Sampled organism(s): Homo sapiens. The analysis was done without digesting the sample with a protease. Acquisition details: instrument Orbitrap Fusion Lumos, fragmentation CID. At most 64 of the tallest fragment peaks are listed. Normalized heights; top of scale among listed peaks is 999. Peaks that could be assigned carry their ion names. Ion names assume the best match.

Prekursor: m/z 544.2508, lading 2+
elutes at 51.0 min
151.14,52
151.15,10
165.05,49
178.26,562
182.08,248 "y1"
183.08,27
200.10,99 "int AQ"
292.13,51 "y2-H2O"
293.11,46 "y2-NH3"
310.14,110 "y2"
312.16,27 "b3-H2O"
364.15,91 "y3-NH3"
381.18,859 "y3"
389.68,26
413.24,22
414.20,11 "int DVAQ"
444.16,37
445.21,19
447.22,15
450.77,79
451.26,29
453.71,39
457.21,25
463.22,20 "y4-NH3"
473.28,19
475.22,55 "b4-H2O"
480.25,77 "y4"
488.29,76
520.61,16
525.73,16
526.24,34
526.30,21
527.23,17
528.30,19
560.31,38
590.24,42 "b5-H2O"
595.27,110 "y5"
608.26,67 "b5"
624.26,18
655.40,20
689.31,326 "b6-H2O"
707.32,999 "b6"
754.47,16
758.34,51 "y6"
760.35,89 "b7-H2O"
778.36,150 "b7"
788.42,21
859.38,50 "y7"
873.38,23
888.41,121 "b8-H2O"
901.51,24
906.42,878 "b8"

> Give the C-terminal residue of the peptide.
It is tyrosine (Y).

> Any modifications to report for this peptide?
Nope.

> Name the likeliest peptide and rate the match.
EVTYDVAQY
Reliability: 0.99

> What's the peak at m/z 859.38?
Assignment for m/z 859.38: y7, i.e. the last 7 residues (TYDVAQY), charge 1+.